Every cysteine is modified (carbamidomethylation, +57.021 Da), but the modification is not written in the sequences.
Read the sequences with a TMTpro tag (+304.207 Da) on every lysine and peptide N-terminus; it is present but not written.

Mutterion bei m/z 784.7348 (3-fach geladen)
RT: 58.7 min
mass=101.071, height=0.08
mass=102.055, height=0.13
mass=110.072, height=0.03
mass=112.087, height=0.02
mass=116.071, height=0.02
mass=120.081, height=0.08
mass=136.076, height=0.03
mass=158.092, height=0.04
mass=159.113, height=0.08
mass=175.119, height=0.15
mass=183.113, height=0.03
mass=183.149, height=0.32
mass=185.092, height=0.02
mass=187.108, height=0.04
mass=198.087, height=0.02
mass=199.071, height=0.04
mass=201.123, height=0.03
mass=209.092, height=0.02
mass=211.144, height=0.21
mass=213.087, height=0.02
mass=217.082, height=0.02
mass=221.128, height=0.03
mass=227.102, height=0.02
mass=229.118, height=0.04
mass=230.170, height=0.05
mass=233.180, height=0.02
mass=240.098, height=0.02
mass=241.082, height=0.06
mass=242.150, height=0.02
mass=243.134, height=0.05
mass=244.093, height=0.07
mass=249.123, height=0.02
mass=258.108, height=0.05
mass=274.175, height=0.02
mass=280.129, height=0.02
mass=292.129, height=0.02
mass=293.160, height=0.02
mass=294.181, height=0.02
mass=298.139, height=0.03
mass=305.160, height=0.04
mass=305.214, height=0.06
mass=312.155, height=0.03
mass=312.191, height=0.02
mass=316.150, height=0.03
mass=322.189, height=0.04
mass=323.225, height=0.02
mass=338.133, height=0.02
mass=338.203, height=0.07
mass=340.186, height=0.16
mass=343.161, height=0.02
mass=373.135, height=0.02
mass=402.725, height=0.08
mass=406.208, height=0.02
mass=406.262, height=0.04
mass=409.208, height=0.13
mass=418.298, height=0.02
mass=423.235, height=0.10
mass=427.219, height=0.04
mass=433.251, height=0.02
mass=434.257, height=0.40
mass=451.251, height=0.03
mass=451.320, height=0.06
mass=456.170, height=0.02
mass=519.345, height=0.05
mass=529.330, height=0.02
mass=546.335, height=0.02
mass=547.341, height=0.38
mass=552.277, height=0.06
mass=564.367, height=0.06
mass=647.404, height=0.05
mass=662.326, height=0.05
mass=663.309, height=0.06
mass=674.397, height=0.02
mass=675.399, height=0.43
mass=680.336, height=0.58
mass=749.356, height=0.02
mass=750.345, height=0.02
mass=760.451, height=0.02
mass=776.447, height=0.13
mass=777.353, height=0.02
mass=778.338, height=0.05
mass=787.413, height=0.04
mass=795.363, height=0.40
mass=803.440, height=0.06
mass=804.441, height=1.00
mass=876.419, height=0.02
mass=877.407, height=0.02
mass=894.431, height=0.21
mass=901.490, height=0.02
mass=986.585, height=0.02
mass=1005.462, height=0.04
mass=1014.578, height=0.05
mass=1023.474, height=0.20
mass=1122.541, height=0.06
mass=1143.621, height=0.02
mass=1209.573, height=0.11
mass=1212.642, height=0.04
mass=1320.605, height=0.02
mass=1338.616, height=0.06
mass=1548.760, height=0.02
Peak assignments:
y1 +R	175.12
y2 +F	322.19
y3 +T	423.24
y4 +E	552.28
y5 +Q	680.34
y6 +N(+0.98)	795.36
y7 +V	894.43
y8 +E	1023.47
y9 +V	1122.54
y10 +S	1209.57
y11 +E	1338.62
y13 +PL	1548.76
b1 +E	434.26
b2 +I	547.34
b3 +Q	675.40
b4 +E	804.44
b5 +P	901.49
b6 +L	1014.58
b7 +E	1143.62
y1-NH3	158.09
y2-NH3	305.16
y3-NH3	406.21
y5-H2O	662.33
y5-NH3	663.31
y6-H2O	777.35
y6-NH3	778.34
y7-H2O	876.42
y7-NH3	877.41
y8-H2O	1005.46
y11-H2O	1320.61
b2-H2O	529.33
b4-NH3	787.41
b8-H2O	1212.64
a1	406.26
a2	519.35
a3	647.40
a4	776.45
a6	986.59
SV-CO internal	159.11
PL-CO internal	183.15
SV internal	187.11
ES-H2O internal	199.07
VE-CO internal	201.12
EP-H2O internal	209.09
PL internal	211.14
ES internal	217.08
TF-CO internal	221.13
EP internal	227.10
VE internal	229.12
QE-H2O internal	240.10
IQ internal	242.15
LE internal	243.13
N(+0.98)Q internal	244.09
TF internal	249.12
QE internal	258.11
ESV-H2O internal	298.14
ESV internal	316.15
EPL internal	340.19
VN(+0.98)Q internal	343.16
N(+0.98)QE internal	373.14
PLES internal	427.22
imm Q	101.07
imm E	102.06
imm R-NH3	112.09
imm F	120.08
intact tag	305.21
Top hit: EIQEPLESVEVN(+0.98)QETFR, 0.99
Modifications: deamidation on N12
Molecular formula: C96[13C]7H163N23[15N]2O37
Calculated monoisotopic mass: 2351.1817 Da
Share of listed intensity explained: 86%
Bonds covered: 16 of 16
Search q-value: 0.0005
Observed mass: 2351.183 Da
Residues the ladder does not order: none

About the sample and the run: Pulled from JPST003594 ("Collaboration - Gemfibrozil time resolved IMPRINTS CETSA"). Species of origin: Homo sapiens. Peptides were generated by digestion with trypsin. Mass spectrometer Q Exactive, fragmentation HCD.